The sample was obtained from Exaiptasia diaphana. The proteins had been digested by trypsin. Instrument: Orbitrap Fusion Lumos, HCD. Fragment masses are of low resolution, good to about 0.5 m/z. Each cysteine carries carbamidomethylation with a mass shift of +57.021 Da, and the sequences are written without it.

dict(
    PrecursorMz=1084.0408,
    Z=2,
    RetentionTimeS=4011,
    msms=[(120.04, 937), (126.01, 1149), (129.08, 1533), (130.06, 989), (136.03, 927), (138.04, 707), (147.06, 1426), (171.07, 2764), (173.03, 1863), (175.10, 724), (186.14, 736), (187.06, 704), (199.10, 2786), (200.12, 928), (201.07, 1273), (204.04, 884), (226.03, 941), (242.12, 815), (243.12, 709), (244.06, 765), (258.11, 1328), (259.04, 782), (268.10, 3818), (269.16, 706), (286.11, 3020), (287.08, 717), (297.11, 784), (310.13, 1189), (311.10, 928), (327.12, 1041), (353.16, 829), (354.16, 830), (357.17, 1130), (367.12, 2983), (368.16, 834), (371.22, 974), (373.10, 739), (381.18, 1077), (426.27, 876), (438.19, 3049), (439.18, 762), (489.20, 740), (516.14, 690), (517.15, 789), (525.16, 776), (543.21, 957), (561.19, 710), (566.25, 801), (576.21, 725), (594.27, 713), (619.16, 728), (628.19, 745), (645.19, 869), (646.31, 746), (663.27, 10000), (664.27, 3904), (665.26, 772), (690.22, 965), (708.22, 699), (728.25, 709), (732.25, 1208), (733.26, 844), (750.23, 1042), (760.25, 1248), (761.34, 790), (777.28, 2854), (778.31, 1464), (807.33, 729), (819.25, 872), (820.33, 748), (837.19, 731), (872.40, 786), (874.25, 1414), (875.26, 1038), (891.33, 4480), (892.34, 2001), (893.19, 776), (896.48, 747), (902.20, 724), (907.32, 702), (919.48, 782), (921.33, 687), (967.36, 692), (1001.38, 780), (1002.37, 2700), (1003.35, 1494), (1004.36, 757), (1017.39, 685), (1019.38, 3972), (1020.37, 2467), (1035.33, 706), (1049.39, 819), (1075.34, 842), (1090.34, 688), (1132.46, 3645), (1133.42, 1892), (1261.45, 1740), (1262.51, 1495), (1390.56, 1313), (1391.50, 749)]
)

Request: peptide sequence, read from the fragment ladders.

The precursor ion (m/z 1084.0408, charge 2+) has a neutral mass of 2166.067 Da.

y ladder from the C-terminus, baseline water + proton = 19.018:
y1 147.06: +128.04 = K/Q
y2 310.13: +163.07 = Y
y3 367.12: +56.99 = G
y4 438.19: +71.07 = A
y5 566.25: +128.06 = K/Q
y6 663.27: +97.02 = P
y8 891.33: +228.06 = perhaps D + L/I, or E + V, or M + P, or N + N (order unknown)
y9 1019.38: +128.05 = K/Q
y10 1132.46: +113.08 = L/I
y11 1261.45: +128.99 = E
Between the last y ion and the whole peptide (MH+): 905.62 = a gap (residues unknown)

We read the b series from the N-terminus, starting from a proton (1.007):
b2 199.10: +198.09 = perhaps P + T, or V + V (order unknown)
b3 286.11: +87.01 = S
b ion 543.21: +257.10 = perhaps A + W, or C(+57.02) + P, or E + K/Q, or R + T (order unknown)
b ion 1035.33: +492.12 = a gap (residues unknown)

b 543.21 plus y 1261.45 differs from the neutral mass plus two protons by 363.42 = a gap (residues unknown)

Sequence with mass gaps: <198.09>S<257.10><363.42>EL(K/Q)<228.06>P(K/Q)AGY(K/Q). Leu and Ile weigh the same, so both are written L.

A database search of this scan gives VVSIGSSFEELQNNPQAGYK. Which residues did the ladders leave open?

VV weighs 198.137, for the gap of 198.09.
IGS weighs 257.138, for the gap of 257.10.
SFE weighs 363.143, for the gap of 363.42.
NN weighs 228.086, for the gap of 228.06.
Total: 2166.059 Da calculated, 2166.067 Da from the precursor.

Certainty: 99%
Marked peaks: immonium F (120.04), y(1)-H2O+ (129.08), immonium Y (136.03), y(1)+ (147.06), a(2)+ (171.07), b(2)+ (199.10), a(3)+ (258.11), b(3)-H2O+ (268.10), b(3)+ (286.11), y(2)+ (310.13), y(3)+ (367.12), y(3)+ M+1 (368.16), a(4)+ (371.22), b(4)-H2O+ (381.18), y(4)+ (438.19), b(6)-H2O+ (525.16), b(6)+ (543.21), y(5)+ (566.25), y(6)-H2O+ (645.19), y(6)+ (663.27), y(6)+ M+1 (664.27), y(7)-NH3+ or y(13)-H2O++ (760.25), y(7)+ or b(8)+ (777.28), y(8)-NH3+ (874.25), y(8)+ (891.33), y(8)+ M+1 (892.34), y(9)-H2O+ (1001.38), y(9)-NH3+ (1002.37), y(9)-NH3+ M+1 (1003.35), b(10)-H2O+ (1017.39), y(9)+ (1019.38), y(9)+ M+1 (1020.37), b(10)+ (1035.33), y(10)+ (1132.46), y(10)+ M+1 (1133.42), y(11)+ (1261.45), y(11)+ M+1 (1262.51), y(12)+ or b(13)+ (1390.56)